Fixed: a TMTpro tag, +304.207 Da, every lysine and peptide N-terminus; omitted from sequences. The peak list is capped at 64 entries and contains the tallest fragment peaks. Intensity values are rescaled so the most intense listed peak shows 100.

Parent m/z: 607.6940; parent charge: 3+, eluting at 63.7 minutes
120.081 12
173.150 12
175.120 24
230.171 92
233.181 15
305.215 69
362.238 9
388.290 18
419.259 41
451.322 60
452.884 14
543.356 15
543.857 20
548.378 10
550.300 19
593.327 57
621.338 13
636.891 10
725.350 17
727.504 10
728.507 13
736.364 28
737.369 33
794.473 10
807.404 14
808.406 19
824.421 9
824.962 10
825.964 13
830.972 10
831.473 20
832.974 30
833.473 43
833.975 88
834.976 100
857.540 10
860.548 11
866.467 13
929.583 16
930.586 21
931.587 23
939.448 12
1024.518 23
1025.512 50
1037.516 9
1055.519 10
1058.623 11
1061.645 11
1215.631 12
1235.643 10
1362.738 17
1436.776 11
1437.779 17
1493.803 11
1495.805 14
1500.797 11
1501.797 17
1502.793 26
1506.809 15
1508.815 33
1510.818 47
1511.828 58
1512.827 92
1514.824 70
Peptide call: NMADAMKK - 90%
Modified residues: only the fixed ones
Elemental formula: C60[13C]21H140N14[15N]6O21S2
Calculated monoisotopic mass: 1820.0470 Da
Mass error: +7.2 ppm
Share of listed intensity explained: 17%
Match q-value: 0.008
Source protein: ATP-citrate synthase (Acly, Q91V92)
Protein positions: 545-552
Organism: Mus musculus
Observed mass: 1820.060 Da
What each peak is:
451.322: y1
543.356: y4++
419.259: b1
550.300: b2
621.338: b3
736.364: b4
807.404: b5
305.215: intact tag
543.857: y4++ 13C

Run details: The biological source of the sample is Mus musculus. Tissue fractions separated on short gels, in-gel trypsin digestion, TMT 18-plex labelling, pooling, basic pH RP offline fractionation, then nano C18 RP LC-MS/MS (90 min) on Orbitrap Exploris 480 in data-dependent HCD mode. Sample details: run type: fraction series; material: cerebellum; fraction: 20. The protein sample was treated with trypsin for digestion. Instrument: Orbitrap Exploris 480, HCD.